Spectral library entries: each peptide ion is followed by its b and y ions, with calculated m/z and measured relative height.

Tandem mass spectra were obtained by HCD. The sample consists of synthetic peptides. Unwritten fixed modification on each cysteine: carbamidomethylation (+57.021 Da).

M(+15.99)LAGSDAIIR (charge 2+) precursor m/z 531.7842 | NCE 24
175.119	4	y1
261.127	55	b2
288.203	5	y2
332.164	35	b3
389.185	2	b4
401.287	3	y3
401.725	1	y8^2
458.267	1	y9^2
472.324	6	y4
476.217	1	b5
587.351	7	y5
591.244	2	b6
662.281	1	b7
674.383	9	y6
731.405	69	y7
775.365	2	b8
802.442	100	y8
888.450	1	b9
915.526	7	y9

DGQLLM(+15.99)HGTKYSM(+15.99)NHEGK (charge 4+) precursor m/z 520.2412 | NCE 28
147.113	13	y1
173.056	19	b2
204.134	17	y2
301.114	25	b3
333.177	4	y3
414.198	3	b4
468.882	6	y12^3
470.236	4	y4
485.227	7	b9^2
517.894	35	y13^3
527.282	3	b5
555.256	4	y9^2
555.589	75	y14^3
593.284	100	y15^3
625.610	4	b16^3
634.290	17	y11^2
635.970	6	y16^3
654.977	11	y17^3
702.820	22	y12^2
776.338	11	y13^2
832.880	7	y14^2

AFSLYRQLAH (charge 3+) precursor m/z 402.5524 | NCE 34
156.077	100	y1
219.113	7	b2
227.114	15	y2
306.145	1	b3
312.682	1	y5^2
340.198	2	y3
394.214	4	y6^2
450.756	4	y7^2
468.257	1	y4
490.272	1	b8^2
494.272	12	y8^2
567.806	2	y9^2
624.358	3	y5
787.421	8	y6
900.505	1	y7
979.536	3	b8
987.537	1	y8

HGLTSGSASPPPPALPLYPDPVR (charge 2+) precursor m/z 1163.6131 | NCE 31
175.119	9	y1
195.088	21	b2
308.172	18	b3
371.240	81	y3
409.219	9	b4
486.267	2	y4
496.251	8	b5
553.273	8	b6
583.320	14	y5
640.305	13	b7
667.877	7	y12^2
711.342	21	b8
716.403	6	y13^2
746.383	5	y6
764.930	19	y14^2
798.374	81	b9
895.427	11	b10
956.520	32	y8
992.480	6	b11
1069.604	6	y9
1089.532	4	b12
1140.641	3	y10
1237.694	8	y11
1257.622	2	b14
1334.747	17	y12
1370.706	9	b15
1431.799	36	y13
1528.852	100	y14
1615.884	20	y15
1686.921	8	y16
1743.906	4	b18
1773.953	4	y17
1830.975	6	y18
1918.007	4	y19
1955.986	2	b20

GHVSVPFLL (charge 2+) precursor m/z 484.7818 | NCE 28
132.102	35	y1
195.088	10	b2
245.186	37	y2
289.158	36	b6^2
294.156	21	b3
362.692	3	b7^2
381.188	10	b4
392.254	1	y3
419.235	3	b8^2
480.257	72	b5
489.307	7	y4
577.309	10	b6
724.378	100	b7
837.462	14	b8

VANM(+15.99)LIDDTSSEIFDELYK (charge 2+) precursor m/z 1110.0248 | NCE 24
147.113	16	y1
285.156	19	b3
310.176	25	y2
432.191	30	b4
545.275	67	b5
658.359	32	b6
667.330	17	y5
773.386	21	b7
814.398	52	y6
927.482	26	y7
1024.972	19	y17^2
1230.589	38	y10
1331.637	27	y11
1446.663	27	y12
1561.690	100	y13
1674.775	42	y14

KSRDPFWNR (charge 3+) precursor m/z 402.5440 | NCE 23
175.119	4	y1
238.124	2	y3^2
244.135	53	b4^2
289.162	9	y2
360.185	83	y5^2
366.195	12	b6^2
459.235	2	b7^2
475.241	48	y3
487.262	52	b4
495.749	4	y7^2
516.257	2	b8^2
539.265	100	y8^2
622.310	12	y4
719.362	77	y5
731.383	2	b6

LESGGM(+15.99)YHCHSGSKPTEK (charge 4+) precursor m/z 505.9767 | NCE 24
147.113	1	y1
243.134	19	b2
330.166	1	b3
417.222	1	y8^2
474.256	1	y4
545.573	1	y14^3
564.580	4	y15^3
565.767	1	y10^2
593.591	100	y16^3
625.598	1	b17^3
634.296	1	y11^2
636.605	16	y17^3
715.828	1	y12^2
746.404	1	y7
817.856	1	y14^2
833.436	1	y8
846.367	1	y15^2

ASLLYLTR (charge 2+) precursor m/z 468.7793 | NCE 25
159.076	9	b2
175.119	3	y1
272.160	16	b3
276.167	7	y2
276.661	1	y4^2
333.203	2	y5^2
385.245	8	b4
389.251	21	y3
389.745	8	y6^2
433.261	1	y7^2
548.308	2	b5
552.314	100	y4
661.392	1	b6
665.398	67	y5
778.482	23	y6
865.514	6	y7

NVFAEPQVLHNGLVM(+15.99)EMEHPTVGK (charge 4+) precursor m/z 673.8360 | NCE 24
147.113	6	y1
204.134	5	y2
214.119	45	b2
303.203	1	y3
361.187	14	b3
432.224	4	b4
501.303	6	y5
561.267	4	b5
587.765	6	y10^2
637.299	3	y11^2
638.362	3	y6
679.008	1	y18^3
711.359	69	y19^3
754.373	14	y20^3
759.907	2	b14^2
767.405	3	y7
778.052	29	y21^3
779.374	5	y14^2
827.075	100	y22^3
847.903	8	y15^2
849.410	2	b23^3
897.946	11	b16^2
898.445	4	y8
904.445	9	y16^2
953.979	5	y17^2
1018.009	2	y18^2
1066.535	19	y19^2
1174.523	2	y10

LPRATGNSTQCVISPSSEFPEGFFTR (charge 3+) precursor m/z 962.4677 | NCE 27
175.119	5	y1
276.167	4	y2
367.245	2	b3
399.217	1	b8^2
423.235	12	y3
427.214	15	y7^2
438.282	3	b4
449.741	1	b9^2
500.748	8	y8^2
513.770	11	b10^2
539.330	3	b5
570.303	4	y4
593.785	47	b11^2
627.325	17	y5
643.320	82	b12^2
699.862	32	b13^2
700.828	65	y12^2
710.394	5	b7
743.378	27	b14^2
744.344	36	y13^2
756.367	6	y6
791.904	5	b15^2
797.426	5	b8
800.886	4	y14^2
835.420	4	b16^2
850.420	1	y15^2
853.420	80	y7
898.474	12	b9
930.435	2	y16^2
943.457	7	b18^2
994.465	1	y17^2
1000.489	35	y8
1016.991	5	b19^2
1026.533	19	b10
1129.531	14	y9
1158.550	1	b22^2
1186.563	9	b11
1216.563	14	y10
1285.632	25	b12
1303.595	13	y11
1305.618	2	b24^2
1398.716	28	b13
1400.648	100	y12
1485.748	26	b14
1487.680	70	y13
1600.764	26	y14
1699.833	3	y15
1859.863	1	y16